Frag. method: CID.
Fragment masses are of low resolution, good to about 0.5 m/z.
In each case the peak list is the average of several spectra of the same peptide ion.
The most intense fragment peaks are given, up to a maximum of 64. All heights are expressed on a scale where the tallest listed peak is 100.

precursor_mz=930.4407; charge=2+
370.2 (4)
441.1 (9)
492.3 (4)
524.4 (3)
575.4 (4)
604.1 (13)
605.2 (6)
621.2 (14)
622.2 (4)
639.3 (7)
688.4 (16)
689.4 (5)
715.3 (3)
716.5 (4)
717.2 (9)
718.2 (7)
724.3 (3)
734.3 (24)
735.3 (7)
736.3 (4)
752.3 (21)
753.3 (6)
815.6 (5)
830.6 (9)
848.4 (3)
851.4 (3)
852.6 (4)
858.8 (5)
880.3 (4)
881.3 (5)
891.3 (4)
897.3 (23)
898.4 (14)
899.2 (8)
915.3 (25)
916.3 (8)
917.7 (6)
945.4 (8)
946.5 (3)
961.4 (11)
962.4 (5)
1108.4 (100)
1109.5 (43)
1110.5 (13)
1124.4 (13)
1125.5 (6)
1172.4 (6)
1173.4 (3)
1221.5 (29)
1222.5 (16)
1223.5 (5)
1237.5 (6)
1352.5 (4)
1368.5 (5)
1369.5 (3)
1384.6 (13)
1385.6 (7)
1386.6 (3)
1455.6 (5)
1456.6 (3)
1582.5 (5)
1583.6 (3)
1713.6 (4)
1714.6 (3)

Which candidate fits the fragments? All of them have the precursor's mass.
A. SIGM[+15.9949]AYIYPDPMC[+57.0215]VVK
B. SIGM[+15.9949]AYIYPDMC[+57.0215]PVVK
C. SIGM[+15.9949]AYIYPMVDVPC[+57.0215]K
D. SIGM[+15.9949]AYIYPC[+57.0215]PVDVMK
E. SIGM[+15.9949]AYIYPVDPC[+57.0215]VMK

D, i.e. SIGM[+15.9949]AYIYPC[+57.0215]PVDVMK. Matched ions (b and y): 11 for A, 11 for B, 13 for C, 16 for D and 12 for E.

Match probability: 0.99
Peak assignments: y4 492.3; y6 +PV 688.4; y7 +C[+57.0215] 848.4; y8 +P 945.4; y9 +Y 1108.4; y10 +I 1221.5; y11 +Y 1384.6; y14++ +GM[+15.9949]A 830.6; b6 639.3; b7 +I 752.3; b8 +Y 915.3; b10 +PC[+57.0215] 1172.4; b12 +PV 1368.5; b14 +DV 1582.5; b15 +M 1713.6; b6-H2O 621.2; b7-H2O 734.3; b8-H2O 897.3; a7 724.3; b6-H2O M+1 622.2; y6 M+1 689.4; b7-H2O M+1 735.3; b7 M+1 753.3; b8-H2O M+1 898.4; b8 M+1 916.3; y8 M+1 946.5; y9 M+1 1109.5; b10 M+1 1173.4; y10 M+1 1222.5; b12 M+1 1369.5; y11 M+1 1385.6; b14 M+1 1583.6; b15 M+1 1714.6